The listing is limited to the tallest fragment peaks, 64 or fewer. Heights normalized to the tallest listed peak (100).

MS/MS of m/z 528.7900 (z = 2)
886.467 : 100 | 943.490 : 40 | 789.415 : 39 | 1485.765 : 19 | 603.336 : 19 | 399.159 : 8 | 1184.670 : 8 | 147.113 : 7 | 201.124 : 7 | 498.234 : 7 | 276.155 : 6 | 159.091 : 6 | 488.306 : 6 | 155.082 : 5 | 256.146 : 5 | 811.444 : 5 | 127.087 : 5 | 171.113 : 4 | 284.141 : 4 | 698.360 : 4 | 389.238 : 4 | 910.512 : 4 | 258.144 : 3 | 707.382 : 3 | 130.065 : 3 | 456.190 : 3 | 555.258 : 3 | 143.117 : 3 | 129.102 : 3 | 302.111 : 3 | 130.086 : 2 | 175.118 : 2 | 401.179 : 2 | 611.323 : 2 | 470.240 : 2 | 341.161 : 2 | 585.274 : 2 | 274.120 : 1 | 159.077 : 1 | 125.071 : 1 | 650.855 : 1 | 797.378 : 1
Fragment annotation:
* 127.087 = int GP-CO
* 129.102 = y1-H2O
* 130.086 = y1-NH3
* 143.117 = a2
* 147.113 = y1
* 155.082 = int GP
* 159.091 = imm(W)
* 171.113 = b2
* 256.146 = int PW-CO
* 258.144 = y2-H2O
* 274.120 = int WD-CO
* 276.155 = y2
* 284.141 = int PW
* 302.111 = int WD
* 341.161 = int GPW
* 389.238 = y3
* 401.179 = int WDV
* 456.190 = int GPWD
* 488.306 = y4
* 498.234 = int PWDV
* 603.336 = y5
* 611.323 = int PWDVI
* 789.415 = y6
* 886.467 = y7
* 943.490 = y8
Likeliest peptide: LGPWDVIEK
P(correct): 99%
PTMs: none
Chemical formula: C50H77N11O14
Theoretical neutral mass: 1055.5651 Da
Error: +0.3 ppm
Matched intensity: 79%
Bonds covered: 8 of 8
Species: Trichoplusia ni
Order not fixed by the main ion series: none

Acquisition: The study covers Spodoptera frugiperda and Trichoplusia ni. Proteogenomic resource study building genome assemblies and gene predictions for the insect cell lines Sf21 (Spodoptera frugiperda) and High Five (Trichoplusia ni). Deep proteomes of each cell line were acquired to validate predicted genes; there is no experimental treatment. The sample: strain: High Five; material: cells; extract: tryptic peptides, high pH reversed-phase prefractionated; method: MaxQuant Andromeda peak list, HCD FTMS. Peptides were generated by digestion with trypsin. Fragment m/z values are singly charged equivalents where a charge could be assigned, and as recorded otherwise.